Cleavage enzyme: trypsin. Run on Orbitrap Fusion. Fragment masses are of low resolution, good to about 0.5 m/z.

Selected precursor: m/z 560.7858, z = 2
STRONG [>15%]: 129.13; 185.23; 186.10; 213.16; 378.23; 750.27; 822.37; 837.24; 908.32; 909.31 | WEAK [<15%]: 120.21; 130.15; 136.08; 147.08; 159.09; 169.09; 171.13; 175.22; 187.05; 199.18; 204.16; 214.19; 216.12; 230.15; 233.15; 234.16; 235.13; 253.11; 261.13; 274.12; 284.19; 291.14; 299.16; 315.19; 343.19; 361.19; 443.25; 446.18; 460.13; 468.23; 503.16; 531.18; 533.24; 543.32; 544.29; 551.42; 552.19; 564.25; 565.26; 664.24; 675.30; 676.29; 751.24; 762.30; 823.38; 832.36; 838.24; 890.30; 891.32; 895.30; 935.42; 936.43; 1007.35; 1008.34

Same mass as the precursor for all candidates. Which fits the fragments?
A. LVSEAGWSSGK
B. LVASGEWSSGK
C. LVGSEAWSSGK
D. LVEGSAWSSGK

Select B (LVASGEWSSGK).

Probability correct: 99%
Interpreted peaks: 147.08 -> y1 | 204.16 -> y2 | 291.14 -> y3 | 378.23 -> y4 | 564.25 -> y5 | 750.27 -> y7 | 837.24 -> y8 | 908.32 -> y9 | 213.16 -> b2 | 284.19 -> b3 | 129.13 -> y1-H2O | 361.19 -> y4-NH3 | 675.30 -> y6-H2O | 890.30 -> y9-H2O | 185.23 -> a2 | 343.19 -> a4 | 159.09 -> imm. W | 565.26 -> y5 M+1 | 751.24 -> y7 M+1 | 838.24 -> y8 M+1 | 909.31 -> y9 M+1